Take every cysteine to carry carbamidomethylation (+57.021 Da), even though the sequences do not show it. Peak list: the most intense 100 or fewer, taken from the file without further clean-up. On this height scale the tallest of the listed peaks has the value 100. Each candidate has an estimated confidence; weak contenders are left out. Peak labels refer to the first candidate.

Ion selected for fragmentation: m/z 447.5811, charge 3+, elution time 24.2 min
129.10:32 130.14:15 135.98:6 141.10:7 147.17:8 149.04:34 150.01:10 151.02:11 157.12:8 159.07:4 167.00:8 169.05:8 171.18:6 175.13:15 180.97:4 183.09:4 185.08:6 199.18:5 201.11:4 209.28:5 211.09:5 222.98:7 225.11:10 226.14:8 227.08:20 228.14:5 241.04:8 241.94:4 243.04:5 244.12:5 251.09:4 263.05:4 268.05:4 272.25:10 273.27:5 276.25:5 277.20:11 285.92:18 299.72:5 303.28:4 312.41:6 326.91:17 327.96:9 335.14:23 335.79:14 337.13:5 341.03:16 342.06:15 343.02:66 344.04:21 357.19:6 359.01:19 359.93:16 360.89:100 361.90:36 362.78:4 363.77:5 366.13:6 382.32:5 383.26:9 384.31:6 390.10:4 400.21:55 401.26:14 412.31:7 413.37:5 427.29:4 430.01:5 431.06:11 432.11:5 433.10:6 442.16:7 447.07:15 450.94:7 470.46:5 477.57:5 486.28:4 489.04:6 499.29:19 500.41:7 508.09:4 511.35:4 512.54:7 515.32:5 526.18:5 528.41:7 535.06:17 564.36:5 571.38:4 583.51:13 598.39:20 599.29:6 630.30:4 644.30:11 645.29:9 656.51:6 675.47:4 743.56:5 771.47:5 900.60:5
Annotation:
- y1, 175.13
- y2, 303.28
- y3, 400.21
- y4, 515.32
- y5, 644.30
- b4, 499.29
- b5, 598.39
- y3-NH3, 383.26
- a1, 129.10
- y3 13C, 401.26
- b4 13C, 500.41
- b5 13C, 599.29
Hits:
#1 RVKDVVEDPQR, probable, 90%
#2 DRKAELLGDPAR, unlikely, 5%
The evidence is split between these peptides.
Chemical formula: C56H97N19O19 | Precursor error: +0.5 ppm | Share of listed intensity explained: 18% | Backbone bonds with an ion: 7 of 10 | Neutral mass: 1339.721 Da

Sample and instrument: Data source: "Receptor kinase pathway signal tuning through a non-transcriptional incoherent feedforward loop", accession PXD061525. The sample was prepared from Arabidopsis thaliana. The digesting enzyme was trypsin. Instrument | Orbitrap Fusion. Fragment m/z values are accurate only to about 0.5.